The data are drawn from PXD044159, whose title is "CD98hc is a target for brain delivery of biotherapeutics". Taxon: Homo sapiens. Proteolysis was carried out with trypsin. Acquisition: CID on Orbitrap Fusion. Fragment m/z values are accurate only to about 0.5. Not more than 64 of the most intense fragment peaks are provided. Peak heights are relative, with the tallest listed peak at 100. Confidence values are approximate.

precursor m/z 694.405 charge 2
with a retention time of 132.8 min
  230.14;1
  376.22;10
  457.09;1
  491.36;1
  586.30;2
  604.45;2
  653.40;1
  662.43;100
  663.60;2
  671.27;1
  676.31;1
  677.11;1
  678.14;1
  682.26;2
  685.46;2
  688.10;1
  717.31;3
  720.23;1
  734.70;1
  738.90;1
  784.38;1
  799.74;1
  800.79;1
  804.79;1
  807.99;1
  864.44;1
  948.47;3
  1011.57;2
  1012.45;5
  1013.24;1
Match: [TMT6plex]-M[Oxidation]FFLIDK[TMT6plex] - 0.90
Formula: C61[13C]8H108N10[15N]2O15S | Share of listed intensity explained: 11% | Backbone bonds with an ion: 2 of 6 | Taxon: Homo sapiens | Measured neutral mass: 1386.795 Da | Stretches of unproven order: M1-F3, L4-D6
Ions assigned:
| m/z | ion |
|---|---|
| 376.22 | y1 |
| 1012.45 | b6 |
| 717.31 | y4 |